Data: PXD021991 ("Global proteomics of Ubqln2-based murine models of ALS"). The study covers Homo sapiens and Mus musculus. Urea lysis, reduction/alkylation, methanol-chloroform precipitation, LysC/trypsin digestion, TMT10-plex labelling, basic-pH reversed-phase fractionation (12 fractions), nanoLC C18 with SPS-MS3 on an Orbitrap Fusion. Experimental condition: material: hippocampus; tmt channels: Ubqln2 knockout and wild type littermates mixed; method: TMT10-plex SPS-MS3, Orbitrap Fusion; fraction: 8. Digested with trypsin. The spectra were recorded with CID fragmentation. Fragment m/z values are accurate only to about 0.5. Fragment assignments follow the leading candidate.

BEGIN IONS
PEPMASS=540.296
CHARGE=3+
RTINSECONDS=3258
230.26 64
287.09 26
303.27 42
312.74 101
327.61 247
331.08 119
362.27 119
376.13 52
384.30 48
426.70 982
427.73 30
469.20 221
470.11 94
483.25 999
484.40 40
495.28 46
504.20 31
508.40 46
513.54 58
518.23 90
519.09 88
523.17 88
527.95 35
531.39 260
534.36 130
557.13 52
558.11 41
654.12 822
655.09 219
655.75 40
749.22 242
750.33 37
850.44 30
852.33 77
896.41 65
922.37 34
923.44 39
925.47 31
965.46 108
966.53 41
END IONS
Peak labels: 312.74 b3²⁺; 327.61 y6²⁺; 362.27 b4²⁺; 384.30 y7²⁺; 426.70 b5²⁺; 483.25 b6²⁺; 495.28 b2; 523.17 b7-NH3²⁺ or b7-H2O²⁺; 534.36 prec-H2O³⁺; 557.13 y5; 654.12 y6; 655.09 y6 13C; 852.33 b5; 896.41 y8; 965.46 b6; 966.53 b6 13C
Peptide candidates:
1. [+229.1629]-QHEVEIPSPTPR: confident, 99%
Mods: a TMT 6/10/11-plex tag on the N-terminus | Backbone bonds with an ion: 6 of 11 | Taxon: Mus musculus | Precursor neutral mass: 1617.866 Da